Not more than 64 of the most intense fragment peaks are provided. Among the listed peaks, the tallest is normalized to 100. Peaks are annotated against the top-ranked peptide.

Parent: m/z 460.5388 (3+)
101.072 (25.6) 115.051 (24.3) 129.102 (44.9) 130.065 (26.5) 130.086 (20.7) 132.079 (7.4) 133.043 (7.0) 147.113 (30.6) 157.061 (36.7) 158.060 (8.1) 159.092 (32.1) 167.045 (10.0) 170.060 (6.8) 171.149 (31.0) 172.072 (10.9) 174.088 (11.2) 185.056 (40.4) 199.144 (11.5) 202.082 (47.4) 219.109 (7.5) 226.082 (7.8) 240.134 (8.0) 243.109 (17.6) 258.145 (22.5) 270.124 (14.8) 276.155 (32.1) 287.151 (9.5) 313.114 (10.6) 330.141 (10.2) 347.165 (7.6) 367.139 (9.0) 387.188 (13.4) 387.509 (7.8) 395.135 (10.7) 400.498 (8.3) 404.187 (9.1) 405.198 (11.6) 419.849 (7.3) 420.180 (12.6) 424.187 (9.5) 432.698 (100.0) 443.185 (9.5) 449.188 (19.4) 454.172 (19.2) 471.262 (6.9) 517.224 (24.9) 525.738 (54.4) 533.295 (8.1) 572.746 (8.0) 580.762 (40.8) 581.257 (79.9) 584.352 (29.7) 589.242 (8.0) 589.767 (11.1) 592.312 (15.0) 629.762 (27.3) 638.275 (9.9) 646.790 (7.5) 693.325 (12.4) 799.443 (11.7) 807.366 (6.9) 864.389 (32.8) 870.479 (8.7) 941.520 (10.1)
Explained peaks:
Imm-Q: 101.07
y1-H2O: 129.10
y1-NH3: 130.09
Imm-C(cam): 133.04
y1: 147.11
Imm-W: 159.09
internal-GN: 172.07
a2: 174.09
b2-NH3: 185.06
b2: 202.08
internal-NQ: 243.11
y2-H2O: 258.15
y2: 276.16
b3-NH3: 313.11
b3: 330.14
y5++: 347.17
y3-H2O: 387.19
y6++: 404.19
y3: 405.20
y7-NH3++: 424.19
y7++: 432.70
y8-NH3++: 517.22
y8++: 525.74
y4: 533.30
y9-H2O++: 580.76
y9-NH3++: 581.26
y9++: 589.77
y10-NH3++: 638.28
y10++: 646.79
y5: 693.33
y6: 807.37
y7: 864.39
Assignment: SNQWGNC[+57.0215]KEEK (0.99)
Calculated mass: 1378.5936 Da | Mass error: +0.7 ppm | Intensity explained: 65% | Cleavages seen: 10 of 10 | Protein match: Trinucleotide repeat-containing gene 6A protein (TNRC6A, Q8NDV7) | Residues whose order the peaks leave open: none

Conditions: Organism: Homo sapiens. Recorded for this sample: strain: HEK293T; medium: DMEM with 10% fetal calf serum and 2 mM glutamine; method: Q Exactive, HCD, label-free. The protease used was trypsin. The fragmentation method was HCD.